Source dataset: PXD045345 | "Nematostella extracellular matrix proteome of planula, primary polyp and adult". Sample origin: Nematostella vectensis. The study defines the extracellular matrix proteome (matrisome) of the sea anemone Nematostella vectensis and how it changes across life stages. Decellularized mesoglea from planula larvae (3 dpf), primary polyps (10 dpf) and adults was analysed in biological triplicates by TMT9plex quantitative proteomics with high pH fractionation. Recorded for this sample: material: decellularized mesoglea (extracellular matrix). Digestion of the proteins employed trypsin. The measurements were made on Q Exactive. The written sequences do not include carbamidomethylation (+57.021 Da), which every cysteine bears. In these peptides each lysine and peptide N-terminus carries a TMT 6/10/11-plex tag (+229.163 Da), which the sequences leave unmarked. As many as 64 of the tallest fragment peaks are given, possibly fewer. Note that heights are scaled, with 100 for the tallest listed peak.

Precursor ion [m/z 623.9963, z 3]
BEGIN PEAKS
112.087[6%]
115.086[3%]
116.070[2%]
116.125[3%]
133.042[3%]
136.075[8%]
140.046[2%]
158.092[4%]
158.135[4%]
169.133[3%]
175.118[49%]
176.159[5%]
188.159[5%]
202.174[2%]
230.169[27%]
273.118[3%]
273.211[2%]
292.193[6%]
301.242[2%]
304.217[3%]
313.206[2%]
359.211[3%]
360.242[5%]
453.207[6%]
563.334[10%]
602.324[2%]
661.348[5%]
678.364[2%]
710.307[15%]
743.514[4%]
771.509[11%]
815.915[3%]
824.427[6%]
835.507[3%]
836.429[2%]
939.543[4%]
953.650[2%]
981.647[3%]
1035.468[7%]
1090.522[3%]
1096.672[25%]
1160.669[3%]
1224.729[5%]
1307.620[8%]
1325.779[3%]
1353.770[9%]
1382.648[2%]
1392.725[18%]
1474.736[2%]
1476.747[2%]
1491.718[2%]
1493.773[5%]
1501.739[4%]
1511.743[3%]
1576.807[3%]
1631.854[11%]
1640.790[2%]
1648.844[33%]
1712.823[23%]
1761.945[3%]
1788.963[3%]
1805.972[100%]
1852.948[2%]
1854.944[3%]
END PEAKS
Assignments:
- 112.09: imm R-NH3
- 136.08: imm Y
- 158.09: y1-NH3
- 175.12: y1
- 230.17: intact tag
- 273.12: y2-NH3
- 453.21: y3
- 710.31: y5
- 771.51: b3-CH4SO
- 835.51: b3
- 981.65: b5-CH4SO
- 1035.47: y8
- 1096.67: b6-CH4SO
- 1160.67: b6
- 1224.73: b7-CH4SO
- 1353.77: b8-CH4SO
- 1392.73: y9
- 1476.75: y10-NH3
- 1493.77: y10
- 1631.85: b10-CH4SO
Best match: M[+15.9949]TKPLDQEYDR, probability 0.99
Theoretical neutral mass: 1868.9708 Da
Precursor mass error: -2.0 ppm
Explained intensity: 43%
Backbone bonds with an ion: 6 of 10
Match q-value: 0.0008
From protein: Uncharacterized protein (NEMVEDRAFT_v1g207976, A7S7G8)
Residues: 618-628
Precursor neutral mass: 1868.967 Da